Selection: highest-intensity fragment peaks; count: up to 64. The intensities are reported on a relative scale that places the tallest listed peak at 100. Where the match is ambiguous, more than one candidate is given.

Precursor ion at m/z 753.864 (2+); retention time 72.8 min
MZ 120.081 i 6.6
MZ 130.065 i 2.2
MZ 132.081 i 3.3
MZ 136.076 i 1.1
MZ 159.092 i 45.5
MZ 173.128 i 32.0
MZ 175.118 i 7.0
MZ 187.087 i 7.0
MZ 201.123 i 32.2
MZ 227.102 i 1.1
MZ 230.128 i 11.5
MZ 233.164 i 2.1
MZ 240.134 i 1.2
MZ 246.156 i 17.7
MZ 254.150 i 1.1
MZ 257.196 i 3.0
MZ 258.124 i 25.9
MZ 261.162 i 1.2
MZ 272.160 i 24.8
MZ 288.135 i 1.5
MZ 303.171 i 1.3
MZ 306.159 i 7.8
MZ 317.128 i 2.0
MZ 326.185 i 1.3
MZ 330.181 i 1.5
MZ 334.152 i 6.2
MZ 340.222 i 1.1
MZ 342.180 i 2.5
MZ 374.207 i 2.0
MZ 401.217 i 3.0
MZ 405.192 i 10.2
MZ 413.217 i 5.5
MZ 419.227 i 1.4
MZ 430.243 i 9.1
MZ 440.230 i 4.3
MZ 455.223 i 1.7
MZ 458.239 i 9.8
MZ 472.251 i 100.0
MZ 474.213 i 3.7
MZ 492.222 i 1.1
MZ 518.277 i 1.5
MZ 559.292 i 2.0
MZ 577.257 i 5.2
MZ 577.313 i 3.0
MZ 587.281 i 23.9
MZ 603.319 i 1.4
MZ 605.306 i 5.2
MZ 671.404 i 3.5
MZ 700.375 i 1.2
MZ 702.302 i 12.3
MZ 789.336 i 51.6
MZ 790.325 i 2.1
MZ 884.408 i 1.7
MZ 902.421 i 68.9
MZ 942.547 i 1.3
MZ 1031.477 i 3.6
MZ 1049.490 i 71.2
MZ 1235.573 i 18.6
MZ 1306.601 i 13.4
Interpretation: SIAWFLSDDPEAR
Match confidence: confident
Other possibilities: -
Mods: none; Calculated monoisotopic mass: 1505.7151 Da; Matched intensity: 91%; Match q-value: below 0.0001; From protein: Nicotinamide N-methyltransferase (SMACR_02565, A0A8S8ZHA8); Position in protein: 230-242; Organism: Sordaria macrospora; Measured neutral mass: 1505.713 Da
Peak identities:
| m/z | ion |
|---|---|
| 120.081 | immonium F |
| 159.092 | immonium W |
| 173.128 | a2 |
| 175.118 | y1 |
| 201.123 | b2 |
| 227.102 | internal PE |
| 230.128 | internal AW-CO |
| 233.164 | internal FL-CO |
| 246.156 | y2 |
| 254.150 | b3-H2O |
| 258.124 | internal AW |
| 261.162 | internal FL |
| 272.160 | b3 |
| 306.159 | internal WF-CO |
| 334.152 | internal WF |
| 405.192 | internal AWF |
| 430.243 | a4 |
| 440.230 | b4-H2O |
| 455.223 | y4-NH3 |
| 458.239 | b4 |
| 472.251 | y4 |
| 518.277 | internal IAWF |
| 577.313 | a5 |
| 587.281 | y5 |
| 605.306 | b5 |
| 700.375 | b6-H2O |
| 702.302 | y6 |
| 789.336 | y7 |
| 884.408 | y8-H2O |
| 902.421 | y8 |
| 1031.477 | y9-H2O |
| 1049.490 | y9 |
| 1235.573 | y10 |
| 1306.601 | y11 |

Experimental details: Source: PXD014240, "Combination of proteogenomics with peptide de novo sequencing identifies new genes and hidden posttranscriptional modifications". Sample origin: Sordaria macrospora. Sample conditions: strain: R19027 (wild type); genotype: wild type; genome: PRJNA391581; material: mycelium; time: 7 days; medium: BMM liquid medium; method: trypsin digestion, pH 8. Proteolysis: trypsin.